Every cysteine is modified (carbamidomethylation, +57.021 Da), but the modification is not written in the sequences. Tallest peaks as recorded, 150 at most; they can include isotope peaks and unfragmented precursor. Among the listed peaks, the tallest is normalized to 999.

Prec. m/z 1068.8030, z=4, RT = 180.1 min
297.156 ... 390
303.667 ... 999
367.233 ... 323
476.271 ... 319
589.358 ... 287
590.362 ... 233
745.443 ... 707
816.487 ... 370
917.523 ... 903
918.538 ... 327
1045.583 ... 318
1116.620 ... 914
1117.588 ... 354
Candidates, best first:
  NVTINEPFFNGHFPQYPVMPGVLIMEALAQTAGVLELSK (60%)
Neutral mass: 4271.183 Da
Fragment assignments: b3-H2O = 297.156, internal-PGVL = 367.233, y4 = 476.271, y5 = 589.358, y7 = 745.443, y8 = 816.487, y9 = 917.523, y10 = 1045.583, y11 = 1116.620

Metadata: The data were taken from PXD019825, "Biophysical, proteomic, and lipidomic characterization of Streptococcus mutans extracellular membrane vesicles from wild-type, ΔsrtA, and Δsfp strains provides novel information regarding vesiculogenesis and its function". Sample source (organism): Streptococcus mutans serotype C. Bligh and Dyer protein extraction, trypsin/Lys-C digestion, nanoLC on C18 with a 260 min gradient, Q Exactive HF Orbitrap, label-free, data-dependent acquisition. Recorded for this sample: material: cytoplasmic membrane; medium: Terleckyj defined medium; genotype: wild type. Digestion was done with trypsin. The instrument in this experiment was Q Exactive HF.